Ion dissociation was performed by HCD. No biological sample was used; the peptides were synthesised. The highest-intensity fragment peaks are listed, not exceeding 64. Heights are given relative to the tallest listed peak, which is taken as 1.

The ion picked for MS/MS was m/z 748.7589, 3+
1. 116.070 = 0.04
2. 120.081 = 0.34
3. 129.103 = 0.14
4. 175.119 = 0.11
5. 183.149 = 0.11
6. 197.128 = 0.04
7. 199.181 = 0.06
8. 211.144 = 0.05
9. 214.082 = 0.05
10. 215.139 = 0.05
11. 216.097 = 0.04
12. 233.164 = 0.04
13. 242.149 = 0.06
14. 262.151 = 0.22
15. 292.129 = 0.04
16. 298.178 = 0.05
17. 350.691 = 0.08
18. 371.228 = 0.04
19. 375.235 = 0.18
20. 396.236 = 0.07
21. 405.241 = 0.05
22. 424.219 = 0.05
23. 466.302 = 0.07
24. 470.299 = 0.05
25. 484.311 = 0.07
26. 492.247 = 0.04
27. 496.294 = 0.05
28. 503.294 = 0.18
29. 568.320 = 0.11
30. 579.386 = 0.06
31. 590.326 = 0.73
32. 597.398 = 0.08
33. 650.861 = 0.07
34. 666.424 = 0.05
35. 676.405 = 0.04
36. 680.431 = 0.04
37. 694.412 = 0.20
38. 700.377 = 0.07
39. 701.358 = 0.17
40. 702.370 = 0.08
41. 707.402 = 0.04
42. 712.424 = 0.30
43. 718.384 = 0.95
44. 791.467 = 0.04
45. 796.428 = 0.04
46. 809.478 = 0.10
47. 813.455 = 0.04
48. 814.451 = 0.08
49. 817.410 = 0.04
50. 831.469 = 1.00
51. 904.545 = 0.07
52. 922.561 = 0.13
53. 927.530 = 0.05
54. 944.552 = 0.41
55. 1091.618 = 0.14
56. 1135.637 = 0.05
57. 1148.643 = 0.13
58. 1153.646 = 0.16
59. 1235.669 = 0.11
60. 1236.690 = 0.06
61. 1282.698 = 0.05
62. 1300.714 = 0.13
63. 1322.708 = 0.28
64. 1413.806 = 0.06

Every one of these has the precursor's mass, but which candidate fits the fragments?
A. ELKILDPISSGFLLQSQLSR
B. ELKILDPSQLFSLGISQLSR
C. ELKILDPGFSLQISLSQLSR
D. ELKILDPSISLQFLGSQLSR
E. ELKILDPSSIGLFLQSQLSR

A, peptide ELKILDPISSGFLLQSQLSR. Number of matched b and y ions: 24 for A, 11 for B, 11 for C, 13 for D and 18 for E.

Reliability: firm
Assignments: 175.12 is y1+ | 262.15 is y2+ | 375.24 is y3+ | 503.29 is y4+ | 590.33 is y5+ | 718.38 is y6+ | 831.47 is y7+ | 944.55 is y8+ | 1091.62 is y9+ | 1148.64 is y10+ | 1235.67 is y11+ | 1322.71 is y12+ | 371.23 is b3+ | 484.31 is b4+ | 597.40 is b5+ | 712.42 is b6+ | 809.48 is b7+ | 405.24 is b7++ | 922.56 is b8+ | 1153.65 is b11+ | 1300.71 is b12+ | 650.86 is b12++ | 1413.81 is b13+ | 707.40 is b13++ | 700.38 is y6-H2O+ | 701.36 is y6-NH3+ | 350.69 is y6-H2O++ | 813.46 is y7-H2O+ | 927.53 is y8-NH3+ | 466.30 is b4-H2O+ | 579.39 is b5-H2O+ | 694.41 is b6-H2O+ | 791.47 is b7-H2O+ | 396.24 is b7-H2O++ | 904.55 is b8-H2O+ | 496.29 is b9-H2O++ | 1135.64 is b11-H2O+ | 568.32 is b11-H2O++ | 1282.70 is b12-H2O+ | 215.14 is a2+ | 183.15 is internal PI-CO | 211.14 is internal PI | 216.10 is internal QS | 242.15 is internal LQ | 292.13 is internal SGF | 298.18 is internal PIS | 470.30 is internal KILD | 120.08 is imm. F